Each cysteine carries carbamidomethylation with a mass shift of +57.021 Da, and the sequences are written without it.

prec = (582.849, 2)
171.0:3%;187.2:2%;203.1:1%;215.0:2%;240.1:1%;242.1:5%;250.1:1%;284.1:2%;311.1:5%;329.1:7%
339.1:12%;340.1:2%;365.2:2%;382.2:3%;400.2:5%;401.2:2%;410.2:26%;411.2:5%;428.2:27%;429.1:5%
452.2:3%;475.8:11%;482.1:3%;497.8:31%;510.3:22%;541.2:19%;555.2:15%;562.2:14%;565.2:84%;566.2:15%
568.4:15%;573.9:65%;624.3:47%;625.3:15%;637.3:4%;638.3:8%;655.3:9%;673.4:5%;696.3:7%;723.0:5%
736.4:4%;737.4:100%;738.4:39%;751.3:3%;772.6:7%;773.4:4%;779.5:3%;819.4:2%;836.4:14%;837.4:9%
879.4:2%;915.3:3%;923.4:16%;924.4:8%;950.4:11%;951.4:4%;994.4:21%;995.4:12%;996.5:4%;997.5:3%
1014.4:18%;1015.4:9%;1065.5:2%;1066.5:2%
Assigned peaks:
250.1  y2
510.3  y4
624.3  y5
737.4  y6
836.4  y7
923.4  y8
994.4  y9
497.8  y9(2+)
171.0  b2
242.1  b3
329.1  b4
428.2  b5
541.2  b6
655.3  b7
915.3  b9
1014.4  b10
819.4  y7-NH3
311.1  b4-H2O
410.2  b5-H2O
637.3  b7-H2O
638.3  b7-NH3
400.2  a5
573.9  prec-H2O(2+)
429.1  b5 isotope
625.3  y5 isotope
738.4  y6 isotope
837.4  y7 isotope
924.4  y8 isotope
995.4  y9 isotope
1015.4  b10 isotope
ID: VAASVLNPYVK(+4.03) (99%)
Intensity explained: 68% | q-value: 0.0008 | From protein: ATP synthase peripheral stalk subunit OSCP, mitochondrial (ATP5PO, P48047) | Residues: 74-84 | Observed mass: 1163.683 Da

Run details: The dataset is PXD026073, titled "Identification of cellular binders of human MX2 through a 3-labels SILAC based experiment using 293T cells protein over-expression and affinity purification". Source organism: Homo sapiens. Recorded for this sample: strain: 293T; material: cell lysate; extract: streptavidin affinity purification. Proteins were cut into peptides with trypsin. Run on LTQ Orbitrap Velos. Low-resolution MS/MS; allow 0.5 m/z on fragment masses.